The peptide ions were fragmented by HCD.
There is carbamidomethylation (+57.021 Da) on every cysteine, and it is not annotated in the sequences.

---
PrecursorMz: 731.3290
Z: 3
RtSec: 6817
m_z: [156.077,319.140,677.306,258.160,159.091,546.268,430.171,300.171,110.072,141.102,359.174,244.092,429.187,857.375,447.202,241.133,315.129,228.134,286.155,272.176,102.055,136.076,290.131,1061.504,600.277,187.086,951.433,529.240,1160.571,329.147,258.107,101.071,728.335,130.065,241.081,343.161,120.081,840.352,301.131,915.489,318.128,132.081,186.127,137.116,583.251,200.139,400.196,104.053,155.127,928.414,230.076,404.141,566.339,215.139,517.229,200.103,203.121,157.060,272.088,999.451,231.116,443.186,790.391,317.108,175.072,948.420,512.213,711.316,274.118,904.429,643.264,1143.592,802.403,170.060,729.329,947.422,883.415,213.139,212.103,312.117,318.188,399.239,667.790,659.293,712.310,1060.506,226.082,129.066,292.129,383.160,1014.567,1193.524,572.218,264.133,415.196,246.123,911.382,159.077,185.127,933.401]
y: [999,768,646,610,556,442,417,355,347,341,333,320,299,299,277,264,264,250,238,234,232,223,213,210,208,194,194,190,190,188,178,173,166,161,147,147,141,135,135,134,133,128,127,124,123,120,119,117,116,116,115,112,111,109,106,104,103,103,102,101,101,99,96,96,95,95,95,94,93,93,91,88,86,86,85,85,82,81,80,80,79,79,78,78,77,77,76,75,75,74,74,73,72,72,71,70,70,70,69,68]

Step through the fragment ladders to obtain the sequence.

The precursor sits at m/z 731.3290 with charge 3+, so the neutral mass is 2190.965 Da.

We read the y series from the C-terminus, starting from water plus a proton (19.018):
y1 156.077: +137.059 = H
y2 319.140: +163.063 = Y
y3 447.202: +128.062 = Q
y4 546.268: +99.066 = V
y5 677.306: +131.038 = M
y6 790.391: +113.085 = L/I
y7 904.429: +114.038 = N
y ion 1193.524: +289.095 = a gap that this step does not resolve
The gap from the last y ion to the whole peptide (MH+) is 998.45, which corresponds to a gap that this step does not resolve

In the b series, reading runs from the N-terminus and begins at a proton (1.007):
b2 286.155: +285.148 = a mass that would fit E + R, or V + W
b3 400.196: +114.041 = N
b4 529.240: +129.044 = E
b5 600.277: +71.037 = A
b6 728.335: +128.058 = Q
b7 857.375: +129.040 = E
b8 928.414: +71.039 = A
b9 999.451: +71.037 = A

That gives [gap 285.148]NEAQEAA[gap 289.095]NLMVQYH; these steps do not settle the rest. Read L as L or I.

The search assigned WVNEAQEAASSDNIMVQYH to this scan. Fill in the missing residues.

WV accounts for the 285.148 gap (calc. 285.148).
SSD accounts for the 289.095 gap (calc. 289.091).
The whole peptide comes to 2190.964 Da, against 2190.965 measured.

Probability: 99%
Ions assigned:
| m/z | ion |
|---|---|
| 156.077 | y1 |
| 319.140 | y2 |
| 447.202 | y3 |
| 546.268 | y4 |
| 677.306 | y5 |
| 790.391 | y6 |
| 904.429 | y7 |
| 1193.524 | y10 |
| 286.155 | b2 |
| 400.196 | b3 |
| 529.240 | b4 |
| 600.277 | b5 |
| 728.335 | b6 |
| 857.375 | b7 |
| 928.414 | b8 |
| 999.451 | b9 |
| 301.131 | y2-H2O |
| 429.187 | y3-H2O |
| 430.171 | y3-NH3 |
| 659.293 | y12-H2O²⁺ |
| 512.213 | b4-NH3 |
| 583.251 | b5-NH3 |
| 840.352 | b7-NH3 |
| 911.382 | b8-NH3 |
| 258.160 | a2 |
| 157.060 | int. SS-H2O |
| 159.077 | int. AS |
| 175.072 | int. SS |
| 200.103 | int. AQ |
| 200.139 | int. NI-CO |
| 203.121 | int. MV-CO |
| 226.082 | int. NE-H2O |
| 228.134 | int. NI |
| 230.076 | int. DN |
| 231.116 | int. MV |
| 244.092 | int. NE |
| 258.107 | int. QE |
| 264.133 | int. QY-CO |
| 292.129 | int. QY |
| 315.129 | int. NEA |
| 317.108 | int. SDN |
| 329.147 | int. EAQ |
| 343.161 | int. VNE |
| 359.174 | int. NIM |
| 404.141 | int. SSDN |
| 443.186 | int. NEAQ |
| 101.071 | immonium Q |
| 102.055 | immonium E |
| 104.053 | immonium M |
| 110.072 | immonium H |
| 136.076 | immonium Y |
| 159.091 | immonium W |